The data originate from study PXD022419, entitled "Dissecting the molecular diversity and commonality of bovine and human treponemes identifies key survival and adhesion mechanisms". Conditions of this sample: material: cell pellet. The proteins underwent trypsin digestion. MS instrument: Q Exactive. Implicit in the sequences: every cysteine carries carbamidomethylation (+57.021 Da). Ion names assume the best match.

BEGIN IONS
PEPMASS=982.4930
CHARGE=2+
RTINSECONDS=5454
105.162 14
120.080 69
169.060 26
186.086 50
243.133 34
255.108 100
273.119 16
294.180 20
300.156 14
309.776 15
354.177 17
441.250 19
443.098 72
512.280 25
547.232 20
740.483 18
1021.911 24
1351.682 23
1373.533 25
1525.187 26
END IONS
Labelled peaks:
294.180 → y2
441.250 → y3
512.280 → y4
186.086 → b2
273.119 → b3
169.060 → b2-NH3
255.108 → b3-H2O
354.177 → b4-H2O
243.133 → int. LE
300.156 → int. IAD
120.080 → immonium F
Rank 1: GQSVLEIADFYTQAFFK [90%]
Modifications: none; Matched intensity: 62%; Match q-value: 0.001; Residues the ladder does not order: G1-Q2, V4-Q13, F16-K17